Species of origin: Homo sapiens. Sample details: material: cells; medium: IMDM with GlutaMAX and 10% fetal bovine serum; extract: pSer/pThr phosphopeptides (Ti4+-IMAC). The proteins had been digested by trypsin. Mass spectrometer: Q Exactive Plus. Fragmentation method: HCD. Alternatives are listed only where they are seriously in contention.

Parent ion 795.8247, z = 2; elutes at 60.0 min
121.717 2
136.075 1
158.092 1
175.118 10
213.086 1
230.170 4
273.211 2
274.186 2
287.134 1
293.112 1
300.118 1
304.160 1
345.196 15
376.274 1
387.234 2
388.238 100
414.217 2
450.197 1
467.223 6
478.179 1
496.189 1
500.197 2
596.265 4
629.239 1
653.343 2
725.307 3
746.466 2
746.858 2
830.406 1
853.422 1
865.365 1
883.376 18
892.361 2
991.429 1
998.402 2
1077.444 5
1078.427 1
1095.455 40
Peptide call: [TMT6plex]-DC[Trioxidation]PDSAEEYER (confidence 90%)
Mods: a TMT 6/10/11-plex tag on the N-terminus and trioxidation on C2 | Calculated monoisotopic mass: 1589.6354 Da | Intensity explained: 50% | Backbone bonds with an ion: 9 of 10 | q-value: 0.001 | From protein: Cytoplasmic FMR1-interacting protein 1 (CYFIP1, Q7L576) | Position in protein: 427-437 | Organism: Homo sapiens
Peak annotations: y(1) 175.118, y(2) 304.160, y(3) 467.223, y(4) 596.265, y(5) 725.307, y(7) 883.376, y(8) 998.402, y(9) 1095.455, b(1) 345.196, b(2) 496.189, y(1)-NH3 158.092, y(2)-NH3 287.134, y(3)-NH3 450.197, y(7)-H2O 865.365, y(9)-H2O 1077.444, y(9)-NH3 1078.427, b(2)-H2O 478.179, int. PD 213.086, int. EY 293.112, int. PDS 300.118, int. PDSAE 500.197, int. PDSAEE 629.239, imm. Y 136.075, intact tag 230.170